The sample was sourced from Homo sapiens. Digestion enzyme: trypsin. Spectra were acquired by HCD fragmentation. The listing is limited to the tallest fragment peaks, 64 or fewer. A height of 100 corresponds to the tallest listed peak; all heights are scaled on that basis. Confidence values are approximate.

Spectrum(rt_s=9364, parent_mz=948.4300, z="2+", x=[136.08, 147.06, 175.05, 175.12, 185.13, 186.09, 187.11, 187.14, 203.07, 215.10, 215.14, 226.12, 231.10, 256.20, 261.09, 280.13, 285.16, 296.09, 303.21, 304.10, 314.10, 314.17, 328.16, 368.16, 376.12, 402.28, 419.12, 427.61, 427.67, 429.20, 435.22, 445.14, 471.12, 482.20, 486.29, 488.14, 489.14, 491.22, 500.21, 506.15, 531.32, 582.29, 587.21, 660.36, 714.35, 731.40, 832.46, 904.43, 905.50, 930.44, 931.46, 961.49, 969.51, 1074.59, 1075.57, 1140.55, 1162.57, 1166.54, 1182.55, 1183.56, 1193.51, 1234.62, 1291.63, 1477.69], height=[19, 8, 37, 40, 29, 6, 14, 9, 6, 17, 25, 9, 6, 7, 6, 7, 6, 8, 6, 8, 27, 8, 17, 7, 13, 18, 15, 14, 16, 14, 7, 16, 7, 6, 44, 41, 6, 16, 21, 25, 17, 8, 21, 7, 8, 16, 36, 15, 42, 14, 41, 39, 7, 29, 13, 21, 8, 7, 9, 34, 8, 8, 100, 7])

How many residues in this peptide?
Peptide length = 16 residues.

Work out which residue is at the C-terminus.
Arginine, symbol R.

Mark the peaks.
{"y1": 175.12, "y2": 303.21, "y3": 402.28, "y4": 531.32, "y5": 660.36, "y6": 731.40, "y7": 832.46, "y8": 961.49, "y9": 1074.59, "y10": 1234.62, "y11": 1291.63, "b1": 175.05, "b2": 304.10, "b3": 419.12, "b4": 506.15, "b4-H2O": 488.14, "b5-H2O": 587.21, "a1": 147.06, "int. SV": 187.11, "int. DS": 203.07, "int. ET": 231.10, "int. AEEV": 429.20}

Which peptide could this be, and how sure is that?
[Carbamyl]-MEDSVGC[Carbamidomethyl]LETAEEVKR
Certainty: almost certain

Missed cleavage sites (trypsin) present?
No cut occurred after K15, so the count is 1.